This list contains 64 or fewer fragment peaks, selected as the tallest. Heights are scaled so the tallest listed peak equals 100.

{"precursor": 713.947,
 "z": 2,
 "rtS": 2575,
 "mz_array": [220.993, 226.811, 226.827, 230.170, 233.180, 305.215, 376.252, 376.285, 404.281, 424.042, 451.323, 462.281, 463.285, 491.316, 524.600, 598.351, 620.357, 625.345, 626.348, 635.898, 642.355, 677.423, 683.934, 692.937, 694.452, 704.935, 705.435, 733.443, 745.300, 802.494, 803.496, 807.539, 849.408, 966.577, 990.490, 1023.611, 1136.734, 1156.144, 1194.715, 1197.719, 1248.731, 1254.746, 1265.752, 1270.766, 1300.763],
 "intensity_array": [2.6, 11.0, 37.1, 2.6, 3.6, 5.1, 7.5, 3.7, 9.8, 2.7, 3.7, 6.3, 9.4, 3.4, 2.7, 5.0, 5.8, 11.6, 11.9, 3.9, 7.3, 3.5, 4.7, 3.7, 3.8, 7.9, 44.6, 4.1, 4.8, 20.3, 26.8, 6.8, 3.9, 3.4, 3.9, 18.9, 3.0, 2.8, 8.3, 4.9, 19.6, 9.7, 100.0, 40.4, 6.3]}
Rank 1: [TMTpro]-VSEISK[TMTpro]R
Confidence: 0.90
PTMs: a TMTpro tag on the N-terminus and a TMTpro tag on K6
Molecular formula: C50[13C]14H113N13[15N]4O18
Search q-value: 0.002
Source protein: ATP synthase subunit delta (atpH, Q6MGM4)
Location: 3-9
Protein's organism: Bdellovibrio bacteriovorus
Order not shown by the fragments: S5-R7
Explained peaks:
305.215,intact tag
376.285,a1
404.281,b1
491.316,b2
620.357,b3
677.423,y3-NH3
694.452,y3
704.935,parent-H2O++
705.435,parent-NH3++
733.443,b4
807.539,y4
1023.611,y6

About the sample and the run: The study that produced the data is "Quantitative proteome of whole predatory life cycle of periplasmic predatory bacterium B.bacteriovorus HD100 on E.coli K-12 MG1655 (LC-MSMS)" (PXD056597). This sample is of Bdellovibrio bacteriovorus HD100 origin. Experimental condition: strain: HD100 and K-12 MG1655; material: cell pellet; genotype: wild type; medium: Ca/HEPES buffer. The digesting enzyme was trypsin. Mass spectrometer: Orbitrap Fusion Lumos.